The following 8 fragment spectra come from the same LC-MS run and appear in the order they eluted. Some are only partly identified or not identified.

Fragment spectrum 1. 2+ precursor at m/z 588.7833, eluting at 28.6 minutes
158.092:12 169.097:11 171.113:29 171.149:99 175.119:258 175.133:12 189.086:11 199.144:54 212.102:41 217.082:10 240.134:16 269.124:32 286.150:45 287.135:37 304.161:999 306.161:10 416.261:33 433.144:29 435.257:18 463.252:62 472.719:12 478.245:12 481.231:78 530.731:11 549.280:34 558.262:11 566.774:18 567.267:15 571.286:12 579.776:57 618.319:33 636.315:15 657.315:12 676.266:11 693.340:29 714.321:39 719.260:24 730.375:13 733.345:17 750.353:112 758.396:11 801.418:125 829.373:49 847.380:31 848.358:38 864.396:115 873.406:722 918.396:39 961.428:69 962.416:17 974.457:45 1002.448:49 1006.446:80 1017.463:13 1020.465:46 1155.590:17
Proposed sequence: no peptide assigned

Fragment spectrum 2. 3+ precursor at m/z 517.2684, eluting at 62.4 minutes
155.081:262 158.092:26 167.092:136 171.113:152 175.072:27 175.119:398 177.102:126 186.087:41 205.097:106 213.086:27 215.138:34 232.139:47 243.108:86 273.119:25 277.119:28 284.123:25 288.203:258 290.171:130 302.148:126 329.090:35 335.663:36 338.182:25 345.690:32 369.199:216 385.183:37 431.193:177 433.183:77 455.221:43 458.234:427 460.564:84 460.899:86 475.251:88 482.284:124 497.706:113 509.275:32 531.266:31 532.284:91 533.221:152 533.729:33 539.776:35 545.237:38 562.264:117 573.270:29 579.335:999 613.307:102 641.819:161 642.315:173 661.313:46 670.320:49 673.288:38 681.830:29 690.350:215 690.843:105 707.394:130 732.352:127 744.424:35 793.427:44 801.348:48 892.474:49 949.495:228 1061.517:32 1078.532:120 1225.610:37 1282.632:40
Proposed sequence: VAPGFEGGQQPLH(cam)R
Probability correct: 0.70
Marked peaks:
155.081 262 internal PG
158.092 26 y1-NH3
167.092 136 ?
171.113 152 b2
175.072 27 ?
175.119 398 y1
177.102 126 internal GF-CO
186.087 41 internal GQ
205.097 106 internal GF
213.086 27 ?
215.138 34 ?
232.139 47 ?
243.108 86 internal GGQ
273.119 25 ?
277.119 28 internal FE
284.123 25 ?
288.203 258 ?
290.171 130 y4^2
302.148 126 internal PGF
329.090 35 ?
335.663 36 ?
338.182 25 ?
345.690 32 y5-NH3^2
369.199 216 y2
385.183 37 ?
431.193 177 internal PGFE
433.183 77 ?
455.221 43 ?
458.234 427 ?
460.564 84 y12^3
460.899 86 y12^3 M+1
475.251 88 y8^2
482.284 124 y3
497.706 113 ?
509.275 32 ?
531.266 31 ?
532.284 91 ?
533.221 152 ?
533.729 33 ?
539.776 35 y9^2
545.237 38 internal PGFEGG
562.264 117 ?
573.270 29 ?
579.335 999 y4
613.307 102 y10^2
641.819 161 y11^2
642.315 173 ?
661.313 46 ?
670.320 49 ?
673.288 38 ?
681.830 29 y12-NH3^2
690.350 215 y12^2
690.843 105 ?
707.394 130 y5
732.352 127 ?
744.424 35 ?
793.427 44 ?
801.348 48 ?
892.474 49 y7
949.495 228 y8
1061.517 32 y9-NH3
1078.532 120 y9
1225.610 37 y10
1282.632 40 y11

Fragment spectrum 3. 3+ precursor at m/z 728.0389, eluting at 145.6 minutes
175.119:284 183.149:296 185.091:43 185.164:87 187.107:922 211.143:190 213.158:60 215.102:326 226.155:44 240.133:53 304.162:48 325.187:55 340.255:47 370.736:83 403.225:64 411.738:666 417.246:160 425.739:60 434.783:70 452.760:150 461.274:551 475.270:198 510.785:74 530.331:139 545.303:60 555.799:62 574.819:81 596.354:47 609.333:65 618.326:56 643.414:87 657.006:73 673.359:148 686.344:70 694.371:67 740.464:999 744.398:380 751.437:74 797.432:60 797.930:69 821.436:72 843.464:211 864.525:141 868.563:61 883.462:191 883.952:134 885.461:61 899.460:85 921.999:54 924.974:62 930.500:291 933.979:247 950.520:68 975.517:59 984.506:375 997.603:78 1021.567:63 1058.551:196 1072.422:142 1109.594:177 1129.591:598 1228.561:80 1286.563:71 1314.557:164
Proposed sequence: DVTTGDTLC(cam)SIEKPIILER and a sodium ion in place of a proton (+21.982 Da), position not fixed by the fragments
Probability correct: 0.90
Organism: Pseudomonas aeruginosa
Marked peaks:
175.119 284 y1
183.149 296 internal PI-CO
185.091 43 ?
185.164 87 ?
187.107 922 a2
211.143 190 internal PI
213.158 60 ?
215.102 326 b2
226.155 44 internal KP
240.133 53 ?
304.162 48 y2
325.187 55 ?
340.255 47 ?
370.736 83 y6^2
403.225 64 ?
411.738 666 ?
417.246 160 y3
425.739 60 ?
434.783 70 y7^2
452.760 150 ?
461.274 551 ?
475.270 198 ?
510.785 74 ?
530.331 139 y4
545.303 60 ?
555.799 62 ?
574.819 81 ?
596.354 47 ?
609.333 65 ?
618.326 56 ?
643.414 87 y5
657.006 73 ?
673.359 148 ?
686.344 70 ?
694.371 67 ?
740.464 999 y6
744.398 380 ?
751.437 74 ?
797.432 60 ?
797.930 69 ?
821.436 72 ?
843.464 211 ?
864.525 141 ?
868.563 61 y7
883.462 191 y15^2
883.952 134 ?
885.461 61 ?
899.460 85 ?
921.999 54 ?
924.974 62 y16-H2O^2
930.500 291 ?
933.979 247 y16^2
950.520 68 ?
975.517 59 ?
984.506 375 y17^2
997.603 78 y8
1021.567 63 ?
1058.551 196 ?
1072.422 142 b10
1109.594 177 ?
1129.591 598 ?
1228.561 80 ?
1286.563 71 ?
1314.557 164 b12

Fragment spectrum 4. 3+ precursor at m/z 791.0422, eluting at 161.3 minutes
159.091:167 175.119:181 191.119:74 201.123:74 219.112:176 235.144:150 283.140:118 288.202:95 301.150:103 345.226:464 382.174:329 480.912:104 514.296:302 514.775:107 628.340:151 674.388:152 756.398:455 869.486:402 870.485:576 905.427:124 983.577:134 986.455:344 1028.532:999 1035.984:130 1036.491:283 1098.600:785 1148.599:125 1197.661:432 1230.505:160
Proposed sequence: ATQVYDQDTWLPQETLDAVR and a sodium ion in place of a proton (+21.982 Da), position not fixed by the fragments
Probability correct: 0.40
Marked peaks:
159.091 167 Imm-W
175.119 181 y1
191.119 74 ?
201.123 74 ?
219.112 176 ?
235.144 150 ?
283.140 118 b3-H2O
288.202 95 ?
301.150 103 b3
345.226 464 y3
382.174 329 ?
480.912 104 ?
514.296 302 ?
514.775 107 y9^2
628.340 151 ?
674.388 152 y6
756.398 455 ?
869.486 402 ?
870.485 576 ?
905.427 124 ?
983.577 134 ?
986.455 344 y16^2
1028.532 999 y9
1035.984 130 y17^2
1036.491 283 y17^2 M+1
1098.600 785 ?
1148.599 125 ?
1197.661 432 ?
1230.505 160 b10

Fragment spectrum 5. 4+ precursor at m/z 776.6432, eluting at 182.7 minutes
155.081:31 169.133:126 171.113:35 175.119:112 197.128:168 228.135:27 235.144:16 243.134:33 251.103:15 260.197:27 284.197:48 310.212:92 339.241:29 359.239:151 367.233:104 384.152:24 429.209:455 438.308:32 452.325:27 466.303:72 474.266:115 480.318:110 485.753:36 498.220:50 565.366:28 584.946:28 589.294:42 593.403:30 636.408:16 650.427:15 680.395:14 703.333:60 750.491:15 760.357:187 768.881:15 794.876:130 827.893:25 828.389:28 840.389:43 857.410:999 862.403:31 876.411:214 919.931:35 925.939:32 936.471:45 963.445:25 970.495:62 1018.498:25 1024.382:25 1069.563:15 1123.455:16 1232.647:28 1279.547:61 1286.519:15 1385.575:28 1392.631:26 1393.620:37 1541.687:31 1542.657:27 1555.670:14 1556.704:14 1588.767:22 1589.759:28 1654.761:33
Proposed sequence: LGIPVIGVVDTNSSPEGVDYVIPGNDDAIR with a sodium ion in place of a proton (+21.982 Da) (unlocalised)
Probability correct: 0.90
Organism: Pseudomonas aeruginosa
Marked peaks:
155.081 31 internal PG
169.133 126 internal PV-CO
171.113 35 b2
175.119 112 y1
197.128 168 internal PV
228.135 27 ?
235.144 16 ?
243.134 33 ?
251.103 15 ?
260.197 27 ?
284.197 48 b3
310.212 92 internal IPV
339.241 29 ?
359.239 151 y3
367.233 104 internal GIPV
384.152 24 internal PGND
429.209 455 y8^2
438.308 32 ?
452.325 27 a5
466.303 72 internal PVIGV
474.266 115 y4
480.318 110 b5
485.753 36 y9^2
498.220 50 ?
565.366 28 ?
584.946 28 ?
589.294 42 y5
593.403 30 b6
636.408 16 ?
650.427 15 b7
680.395 14 ?
703.333 60 y6
750.491 15 ?
760.357 187 y7
768.881 15 ?
794.876 130 ?
827.893 25 y15^2
828.389 28 y15^2 M+1
840.389 43 y8-NH3
857.410 999 y8
862.403 31 ?
876.411 214 y16^2
919.931 35 y17^2
925.939 32 ?
936.471 45 ?
963.445 25 y18^2
970.495 62 y9
1018.498 25 ?
1024.382 25 ?
1069.563 15 y10
1123.455 16 ?
1232.647 28 ?
1279.547 61 ?
1286.519 15 ?
1385.575 28 ?
1392.631 26 ?
1393.620 37 ?
1541.687 31 ?
1542.657 27 ?
1555.670 14 ?
1556.704 14 ?
1588.767 22 ?
1589.759 28 ?
1654.761 33 y15

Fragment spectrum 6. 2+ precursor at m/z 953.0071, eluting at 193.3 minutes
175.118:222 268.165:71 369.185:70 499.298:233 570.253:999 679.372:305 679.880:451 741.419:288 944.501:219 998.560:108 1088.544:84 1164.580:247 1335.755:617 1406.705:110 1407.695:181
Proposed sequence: ATLFDPIVLGDLELPNR with a sodium ion in place of a proton (+21.982 Da); the site is not settled
Probability correct: 0.40
Marked peaks:
175.118 222 y1
268.165 71 b3-H2O
369.185 70 y3-NH3
499.298 233 y4
570.253 999 b5
679.372 305 ?
679.880 451 ?
741.419 288 y6
944.501 219 p-NH3^2
998.560 108 ?
1088.544 84 ?
1164.580 247 b11
1335.755 617 y12
1406.705 110 b13
1407.695 181 ?

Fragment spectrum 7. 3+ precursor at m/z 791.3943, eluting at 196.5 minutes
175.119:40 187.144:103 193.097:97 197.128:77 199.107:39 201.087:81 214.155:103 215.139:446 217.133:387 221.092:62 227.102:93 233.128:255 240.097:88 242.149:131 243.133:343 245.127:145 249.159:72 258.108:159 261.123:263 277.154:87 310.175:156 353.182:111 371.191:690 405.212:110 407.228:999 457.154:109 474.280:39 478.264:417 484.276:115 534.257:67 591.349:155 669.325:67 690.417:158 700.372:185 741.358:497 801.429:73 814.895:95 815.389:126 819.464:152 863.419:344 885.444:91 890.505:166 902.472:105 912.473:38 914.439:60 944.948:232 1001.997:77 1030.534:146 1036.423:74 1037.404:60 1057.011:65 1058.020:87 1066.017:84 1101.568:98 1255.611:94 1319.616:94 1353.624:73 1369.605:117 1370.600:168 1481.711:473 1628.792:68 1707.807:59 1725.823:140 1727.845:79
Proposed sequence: IEQLYPFPEDDLAEVLAPYK and a sodium ion in place of a proton (+21.982 Da), position not fixed by the fragments
Probability correct: 0.90
Organism: Pseudomonas aeruginosa
Marked peaks:
175.119 40 ?
187.144 103 ?
193.097 97 ?
197.128 77 ?
199.107 39 internal PE-CO
201.087 81 internal AE
214.155 103 internal QL-CO
215.139 446 a2
217.133 387 internal PF-CO
221.092 62 ?
227.102 93 internal PE
233.128 255 internal YP-CO
240.097 88 internal EQ-H2O
242.149 131 internal QL
243.133 343 b2
245.127 145 internal PF
249.159 72 internal LY-CO
258.108 159 internal EQ
261.123 263 internal YP
277.154 87 internal LY
310.175 156 y2
353.182 111 b3-H2O
371.191 690 b3
405.212 110 internal QLY
407.228 999 y3
457.154 109 ?
474.280 39 ?
478.264 417 y4
484.276 115 b4
534.257 67 internal EQLY
591.349 155 y5
669.325 67 ?
690.417 158 y6
700.372 185 ?
741.358 497 y13^2
801.429 73 ?
814.895 95 y14^2
815.389 126 ?
819.464 152 y7
863.419 344 y15^2
885.444 91 ?
890.505 166 y8
902.472 105 ?
912.473 38 ?
914.439 60 ?
944.948 232 y16^2
1001.997 77 ?
1030.534 146 ?
1036.423 74 ?
1037.404 60 ?
1057.011 65 y18-NH3^2
1058.020 87 ?
1066.017 84 ?
1101.568 98 ?
1255.611 94 y11
1319.616 94 ?
1353.624 73 ?
1369.605 117 b11
1370.600 168 b11 M+1
1481.711 473 y13
1628.792 68 y14
1707.807 59 y15-H2O
1725.823 140 y15
1727.845 79 ?

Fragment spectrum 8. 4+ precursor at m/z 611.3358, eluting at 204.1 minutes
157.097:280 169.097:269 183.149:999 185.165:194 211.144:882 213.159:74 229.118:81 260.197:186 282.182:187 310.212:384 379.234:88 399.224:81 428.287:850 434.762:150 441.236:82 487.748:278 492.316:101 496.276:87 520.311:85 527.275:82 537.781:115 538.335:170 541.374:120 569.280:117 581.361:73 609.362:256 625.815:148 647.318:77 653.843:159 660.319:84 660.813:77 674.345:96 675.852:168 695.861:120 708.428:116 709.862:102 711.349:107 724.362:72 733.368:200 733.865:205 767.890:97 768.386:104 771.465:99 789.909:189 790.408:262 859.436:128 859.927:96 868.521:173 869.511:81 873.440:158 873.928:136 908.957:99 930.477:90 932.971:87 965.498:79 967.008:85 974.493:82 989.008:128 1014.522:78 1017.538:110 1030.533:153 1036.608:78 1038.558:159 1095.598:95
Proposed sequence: GVPLVLDAVIDYLPAPTEIPAIK with a calcium ion in place of two protons (+37.947 Da) (unlocalised)
Probability correct: 0.90
Organism: Pseudomonas aeruginosa
Marked peaks:
157.097 280 b2
169.097 269 ?
183.149 999 ?
185.165 194 ?
211.144 882 ?
213.159 74 ?
229.118 81 ?
260.197 186 y2
282.182 187 internal LPA
310.212 384 internal VPL
379.234 88 internal LPAP
399.224 81 internal VLDA
428.287 850 y4
434.762 150 y8^2
441.236 82 internal PTEI
487.748 278 ?
492.316 101 ?
496.276 87 ?
520.311 85 ?
527.275 82 ?
537.781 115 ?
538.335 170 ?
541.374 120 y5
569.280 117 ?
581.361 73 ?
609.362 256 internal PLVLDA
625.815 148 ?
647.318 77 ?
653.843 159 ?
660.319 84 ?
660.813 77 ?
674.345 96 ?
675.852 168 ?
695.861 120 ?
708.428 116 ?
709.862 102 ?
711.349 107 ?
724.362 72 y13-H2O^2
733.368 200 y13^2
733.865 205 y13^2 M+1
767.890 97 ?
768.386 104 ?
771.465 99 y7
789.909 189 y14^2
790.408 262 y14^2 M+1
859.436 128 ?
859.927 96 ?
868.521 173 y8
869.511 81 ?
873.440 158 ?
873.928 136 ?
908.957 99 ?
930.477 90 ?
932.971 87 ?
965.498 79 ?
967.008 85 ?
974.493 82 ?
989.008 128 y18^2
1014.522 78 ?
1017.538 110 ?
1030.533 153 ?
1036.608 78 y10
1038.558 159 y19^2
1095.598 95 ?

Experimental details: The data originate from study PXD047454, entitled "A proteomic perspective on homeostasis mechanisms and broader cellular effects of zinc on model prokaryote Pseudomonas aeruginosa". Organism: Pseudomonas aeruginosa PAO1. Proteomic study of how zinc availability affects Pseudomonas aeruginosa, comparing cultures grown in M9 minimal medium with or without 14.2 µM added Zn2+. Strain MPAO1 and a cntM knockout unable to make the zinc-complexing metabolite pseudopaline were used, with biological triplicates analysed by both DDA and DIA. Cell pellets lysed in HEPES/SDS, benzonase, DTT/iodoacetamide, magnetic bead (SP3-like) clean-up, trypsin digestion; C18 nanoLC 240-min gradient on Q Exactive, DDA top10 and DIA 24 m/z windows. Sample details: material: cells; medium: M9 minimal medium; time: 16 h (mid-log phase). Digestion was done with trypsin. These spectra were measured on Q Exactive.